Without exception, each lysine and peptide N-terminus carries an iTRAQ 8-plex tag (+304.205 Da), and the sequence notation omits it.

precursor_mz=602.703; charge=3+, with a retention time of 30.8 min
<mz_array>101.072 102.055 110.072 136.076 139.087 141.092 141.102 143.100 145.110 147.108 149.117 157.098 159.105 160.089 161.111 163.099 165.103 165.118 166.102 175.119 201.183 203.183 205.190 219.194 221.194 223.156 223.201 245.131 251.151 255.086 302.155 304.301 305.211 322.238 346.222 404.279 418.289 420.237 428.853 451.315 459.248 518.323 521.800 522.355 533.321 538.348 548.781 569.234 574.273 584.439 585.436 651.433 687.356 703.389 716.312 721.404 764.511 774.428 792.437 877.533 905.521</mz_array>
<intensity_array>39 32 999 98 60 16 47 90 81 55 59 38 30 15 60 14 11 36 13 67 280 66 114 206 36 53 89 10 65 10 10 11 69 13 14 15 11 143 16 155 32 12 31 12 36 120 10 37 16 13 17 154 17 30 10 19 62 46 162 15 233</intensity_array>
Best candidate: DLTSALHLLSK (confidence 99%)
Mods: only the fixed ones
Calculated monoisotopic mass: 1805.0872 Da
Matched intensity: 55%
Observed mass: 1805.087 Da
What each peak is: 451.315: y1 +K; 538.348: y2 +S; 651.433: y3 +L; 764.511: y4 +L; 420.237: b1 +D; 533.321: b2 +L; 721.404: b4 +TS; 792.437: b5 +A; 905.521: b6 +L; 521.800: b7++ +H; 703.389: b4-H2O; 774.428: b5-H2O; 223.156: int LH-CO; 251.151: int LH; 110.072: immonium H; 305.211: cleaved tag

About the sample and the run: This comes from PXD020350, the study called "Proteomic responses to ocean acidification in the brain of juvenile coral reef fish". This sample is of Acanthochromis polyacanthus origin. Sample details: material: whole brain; time: juvenile, 5 weeks old; extract: protein, tryptic peptides, SCX fractionated; mixed channels: control and elevated CO2 (short-term, long-term, inter-generational) for sensitive and tolerant parental phenotypes. Proteins were digested with trypsin. The mass spectrometer used for acquisition was Q Exactive HF.